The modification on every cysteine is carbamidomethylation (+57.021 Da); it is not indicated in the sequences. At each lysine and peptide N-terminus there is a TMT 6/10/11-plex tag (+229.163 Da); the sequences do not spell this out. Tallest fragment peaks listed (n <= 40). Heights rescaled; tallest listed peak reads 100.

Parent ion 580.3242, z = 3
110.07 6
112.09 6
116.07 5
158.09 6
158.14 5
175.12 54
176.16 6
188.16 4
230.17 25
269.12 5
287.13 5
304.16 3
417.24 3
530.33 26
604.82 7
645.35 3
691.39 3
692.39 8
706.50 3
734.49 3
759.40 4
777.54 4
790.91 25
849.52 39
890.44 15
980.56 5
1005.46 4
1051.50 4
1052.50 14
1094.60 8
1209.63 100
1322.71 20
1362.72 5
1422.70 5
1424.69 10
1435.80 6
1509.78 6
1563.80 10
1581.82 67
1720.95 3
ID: FKDMNDIIER
ID confidence: very high, 99%
Chemical formula: C71[13C]8H129N17[15N]2O22S | Calculated monoisotopic mass: 1737.9489 Da | Precursor error: +1.1 ppm | Explained intensity: 63% | Protein: Aldehyde dehydrogenase domain-containing protein (NEMVEDRAFT_v1g179476, A7RLS5) | Location: 433-442 | Organism: Nematostella vectensis | Neutral mass: 1737.951 Da
What each peak is: 112.09 is immonium R-NH3, 158.09 is y1-NH3, 175.12 is y1, 230.17 is whole tag, 287.13 is y2-NH3, 304.16 is y2, 417.24 is y3, 530.33 is y4, 645.35 is y5, 706.50 is a2, 734.49 is b2, 759.40 is y6, 849.52 is b3, 890.44 is y7, 980.56 is b4, 1005.46 is y8, 1094.60 is b5, 1209.63 is b6, 1322.71 is b7, 1362.72 is y9, 1435.80 is b8

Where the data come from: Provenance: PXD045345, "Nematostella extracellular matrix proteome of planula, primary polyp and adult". The sample was taken from Nematostella vectensis. Sample conditions: material: decellularized mesoglea (extracellular matrix). enzyme=trypsin. Measurements were performed with Q Exactive as the instrument.